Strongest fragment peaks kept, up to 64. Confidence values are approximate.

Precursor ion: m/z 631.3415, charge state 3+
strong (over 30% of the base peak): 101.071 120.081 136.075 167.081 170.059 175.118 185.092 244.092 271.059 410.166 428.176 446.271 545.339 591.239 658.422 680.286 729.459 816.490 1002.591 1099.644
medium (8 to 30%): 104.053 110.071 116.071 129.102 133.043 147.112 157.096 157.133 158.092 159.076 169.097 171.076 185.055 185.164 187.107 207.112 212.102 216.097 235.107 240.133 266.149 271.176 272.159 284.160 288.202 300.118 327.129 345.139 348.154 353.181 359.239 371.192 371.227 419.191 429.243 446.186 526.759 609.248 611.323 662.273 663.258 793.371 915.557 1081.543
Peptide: [Carbamidomethyl]-ADTTYALPSVSALVSALR
Match probability: 0.70
Could also be: something unlisted (prob. 0.30)
Measured neutral mass: 1891.003 Da
Ions assigned: 101.071: a1, 136.075: imm Y, 157.096: int PS-CO, 158.092: y1-NH3, 159.076: int SA, 167.081: int PS-H2O, 169.097: int SV-H2O, 175.118: y1, 185.092: int PS, 187.107: int SV, 207.112: int YA-CO, 216.097: a2, 235.107: int YA, 244.092: b2, 266.149: int PSV-H2O, 271.176: y2-NH3, 272.159: int SAL, 284.160: int PSV, 288.202: y2, 327.129: b3-H2O, 345.139: b3, 359.239: y3, 371.192: int PSVS, 371.227: int VSAL, 428.176: b4-H2O, 429.243: y4-NH3, 446.186: b4, 446.271: y4, 545.339: y5, 591.239: b5-H2O, 609.248: b5, 658.422: y6, 662.273: b6-H2O, 680.286: b6, 729.459: y7, 793.371: b7, 816.490: y8, 915.557: y9, 1002.591: y10, 1099.644: y11

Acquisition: The sample originates from Rattus norvegicus. Sample conditions: method: nanoLC-MS/MS, data-dependent acquisition, label-free. Proteins were digested with trypsin.